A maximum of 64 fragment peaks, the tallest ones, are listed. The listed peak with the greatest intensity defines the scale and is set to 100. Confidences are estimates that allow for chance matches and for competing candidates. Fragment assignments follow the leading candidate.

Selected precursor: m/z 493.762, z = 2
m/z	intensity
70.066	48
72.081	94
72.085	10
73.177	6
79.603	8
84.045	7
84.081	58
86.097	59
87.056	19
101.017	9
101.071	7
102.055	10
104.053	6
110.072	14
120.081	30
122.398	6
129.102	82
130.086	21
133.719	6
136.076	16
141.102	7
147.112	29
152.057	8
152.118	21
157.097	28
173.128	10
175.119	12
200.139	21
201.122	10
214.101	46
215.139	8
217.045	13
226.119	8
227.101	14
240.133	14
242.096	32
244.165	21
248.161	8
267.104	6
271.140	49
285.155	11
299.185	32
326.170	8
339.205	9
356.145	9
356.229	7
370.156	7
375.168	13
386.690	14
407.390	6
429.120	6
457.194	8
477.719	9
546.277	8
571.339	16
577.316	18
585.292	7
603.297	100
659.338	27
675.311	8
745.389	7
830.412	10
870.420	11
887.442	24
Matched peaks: y1 +K = 147.11; y2 +T = 248.16; y5 +PEE = 603.30; y8 +GNL = 887.44; b2 +VG = 157.10; b3 +N = 271.14; y1-NH3 = 130.09; y5-H2O = 585.29; y8-NH3 = 870.42; a2 = 129.10; int(PE) = 227.10; int(GNL) = 285.16; int(PEE) = 356.15; int(PEET) = 457.19; imm. P = 70.07; imm. V = 72.08; imm. E-H2O = 84.05; imm. K-NH3 = 84.08; imm. L/I = 86.10; imm. N = 87.06; imm. E = 102.06
Ranked matches:
* VGNLPEETK | 0.99
Modified residues: none; Formula: C42H71N11O16; Share of listed intensity explained: 56%; Backbone bonds with an ion: 6 of 8; Neutral mass: 985.509 Da

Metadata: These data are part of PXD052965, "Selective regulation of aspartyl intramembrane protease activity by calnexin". Sample source (organism): Mus musculus. The sample: material: testis; treatment: immunoprecipitation with anti-SPPL2c beads; extract: 0.5% DDM lysate, on-bead tryptic digest. Enzyme used for proteolysis: trypsin. Instrument: Q Exactive HF.